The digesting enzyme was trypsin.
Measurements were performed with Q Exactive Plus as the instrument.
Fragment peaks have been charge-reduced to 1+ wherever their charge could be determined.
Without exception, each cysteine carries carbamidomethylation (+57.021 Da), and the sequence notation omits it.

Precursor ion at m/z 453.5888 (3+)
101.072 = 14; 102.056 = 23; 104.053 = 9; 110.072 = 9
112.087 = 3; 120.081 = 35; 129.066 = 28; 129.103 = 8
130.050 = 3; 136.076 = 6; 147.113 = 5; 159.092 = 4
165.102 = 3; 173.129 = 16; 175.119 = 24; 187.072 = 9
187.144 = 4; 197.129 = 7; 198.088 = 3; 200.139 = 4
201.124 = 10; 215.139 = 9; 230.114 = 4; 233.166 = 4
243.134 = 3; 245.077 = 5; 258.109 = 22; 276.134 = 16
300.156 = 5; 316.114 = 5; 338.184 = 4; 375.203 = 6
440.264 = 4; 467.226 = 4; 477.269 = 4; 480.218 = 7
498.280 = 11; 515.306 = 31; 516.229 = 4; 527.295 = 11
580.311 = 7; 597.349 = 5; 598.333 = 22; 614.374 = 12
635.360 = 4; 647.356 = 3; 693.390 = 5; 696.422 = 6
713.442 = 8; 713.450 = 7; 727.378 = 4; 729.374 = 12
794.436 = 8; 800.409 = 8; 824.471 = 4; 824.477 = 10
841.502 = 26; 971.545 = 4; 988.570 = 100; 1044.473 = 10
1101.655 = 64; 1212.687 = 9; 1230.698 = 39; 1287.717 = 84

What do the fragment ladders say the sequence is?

With m/z 453.5888 and charge 3+, the precursor has a neutral mass of 1357.745 Da.

y fragments, read from the C-terminus, starting with one water and one proton (19.018):
y1 175.119: +156.101 = R
y? 515.306: +340.187 = an unassigned stretch
y? 614.374: +99.068 = V
y? 713.442: +99.068 = V
y? 841.502: +128.060 = Q
y? 988.570: +147.068 = F
y? 1101.655: +113.085 = L/I
y? 1230.698: +129.043 = E
y? 1287.717: +57.019 = G
Last y ion to MH+: 71.03 = A

Reading from the N-terminal end, the b series starts at a proton (1.007):
b? 129.066: +128.059 = a gap that fits Q, or A + G (order open)
b? 258.109: +129.043 = E

Partial sequence: AGELFQVV[340.187 Da]R. L stands for leucine or isoleucine, which have the same mass.

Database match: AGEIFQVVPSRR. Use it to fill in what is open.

Gap 340.187 -> PSR (340.186)
Whole peptide: calculated 1357.747 Da, measured 1357.745.

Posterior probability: 0.99
Fragment annotation:
  175.119 y1
  515.306 y4
  614.374 y5
  713.442 y6
  841.502 y7
  988.570 y8
  1101.655 y9
  1230.698 y10
  1287.717 y11
  129.066 b2
  258.109 b3
  498.280 y4-NH3
  597.349 y5-NH3
  696.422 y6-NH3
  824.471 y7-NH3
  971.545 y8-NH3
  1212.687 y10-H2O
  635.360 y11-H2O 2+
  727.378 b7-H2O
  101.072 a2
  230.114 a3
  187.072 GE internal
  197.129 VP internal
  215.139 EI-CO internal
  243.134 EI internal
  276.134 FQ internal
  300.156 GEI internal
  375.203 FQV internal
  440.264 VPSR internal
  102.056 immonium E
  112.087 immonium R-NH3
  120.081 immonium F